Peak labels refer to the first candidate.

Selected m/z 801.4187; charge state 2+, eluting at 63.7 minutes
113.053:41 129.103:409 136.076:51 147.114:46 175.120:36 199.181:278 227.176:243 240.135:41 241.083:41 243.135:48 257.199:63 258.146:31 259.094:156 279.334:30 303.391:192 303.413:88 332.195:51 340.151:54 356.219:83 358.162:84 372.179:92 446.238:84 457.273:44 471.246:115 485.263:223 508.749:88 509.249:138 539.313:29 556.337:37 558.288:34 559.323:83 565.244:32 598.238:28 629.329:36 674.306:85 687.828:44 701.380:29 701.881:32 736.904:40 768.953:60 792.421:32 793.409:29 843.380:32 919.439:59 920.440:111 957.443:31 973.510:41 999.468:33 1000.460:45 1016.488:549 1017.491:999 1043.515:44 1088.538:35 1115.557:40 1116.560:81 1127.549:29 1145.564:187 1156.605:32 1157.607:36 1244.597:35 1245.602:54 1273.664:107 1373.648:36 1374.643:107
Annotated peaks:
| m/z | ion |
|---|---|
| 147.114 | y1 +K |
| 332.195 | y3 +GQ |
| 446.238 | y4 +N |
| 559.323 | y5 +I |
| 973.510 | y8 +EWV |
| 1088.538 | y9 +D |
| 1145.564 | y10 +G |
| 1273.664 | y11 +K |
| 701.380 | y12++ +K |
| 457.273 | b4 |
| 629.329 | b6 +GD |
| 1043.515 | b9 +EWV |
| 1156.605 | b10 +I |
| 129.103 | y1-H2O |
| 258.146 | y2-NH3 |
| 1127.549 | y10-H2O |
| 792.421 | parent-H2O++ |
| 701.881 | y12++ M+1 |
| 1157.607 | b10 M+1 |
ID: AEKKGDEWVINGQK (0.90)
Modified residues: none; Formula: C70H112N20O23; Precursor error: +1.2 ppm; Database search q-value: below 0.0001

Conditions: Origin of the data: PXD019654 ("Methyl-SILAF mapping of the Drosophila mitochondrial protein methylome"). Organism: Drosophila melanogaster. The peptides come from proteins digested with trypsin. Fragmentation was carried out by HCD.